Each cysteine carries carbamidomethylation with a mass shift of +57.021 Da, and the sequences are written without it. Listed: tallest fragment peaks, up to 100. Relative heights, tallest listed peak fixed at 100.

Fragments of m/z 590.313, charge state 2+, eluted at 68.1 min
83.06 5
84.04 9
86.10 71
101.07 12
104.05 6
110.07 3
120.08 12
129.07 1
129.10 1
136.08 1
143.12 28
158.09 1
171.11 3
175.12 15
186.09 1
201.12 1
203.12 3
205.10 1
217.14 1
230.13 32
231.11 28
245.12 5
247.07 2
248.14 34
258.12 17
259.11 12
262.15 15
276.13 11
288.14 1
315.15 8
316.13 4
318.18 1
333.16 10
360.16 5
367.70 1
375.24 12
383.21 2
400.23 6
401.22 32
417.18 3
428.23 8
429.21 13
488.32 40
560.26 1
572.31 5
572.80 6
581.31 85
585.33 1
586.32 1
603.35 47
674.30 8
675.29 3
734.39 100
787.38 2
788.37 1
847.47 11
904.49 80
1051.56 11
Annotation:
* 175.12 = y1
* 262.15 = y2
* 375.24 = y3
* 488.32 = y4
* 603.35 = y5
* 734.39 = y6
* 367.70 = y6^2
* 847.47 = y7
* 904.49 = y8
* 1051.56 = y9
* 276.13 = b2
* 333.16 = b3
* 158.09 = y1-NH3
* 245.12 = y2-NH3
* 585.33 = y5-H2O
* 586.32 = y5-NH3
* 258.12 = b2-H2O
* 259.11 = b2-NH3
* 315.15 = b3-H2O
* 316.13 = b3-NH3
* 428.23 = b4-H2O
* 429.21 = b4-NH3
* 674.30 = b6-H2O
* 675.29 = b6-NH3
* 787.38 = b7-H2O
* 101.07 = a1
* 248.14 = a2
* 581.31 = parent-H2O^2
* 143.12 = GI-CO internal
* 171.11 = GI internal
* 201.12 = LS internal
* 205.10 = FG internal
* 247.07 = MD internal
* 318.18 = FGI internal
* 360.16 = IMD internal
* 417.18 = GIMD internal
* 84.04 = imm(Q-NH3)
* 86.10 = imm(L/I)
* 104.05 = imm(M)
* 120.08 = imm(F)
* 788.37 = b7-H2O 13C
Assignment: QFGIMDLLSR (prob. 99%)
Backbone bonds with an ion: 9 of 9 | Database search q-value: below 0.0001

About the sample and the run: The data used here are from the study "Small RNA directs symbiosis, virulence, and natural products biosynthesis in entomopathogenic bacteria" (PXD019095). Sample source (organism): Photorhabdus laumondii. The proteins were cleaved with trypsin. Instrument used: Q Exactive.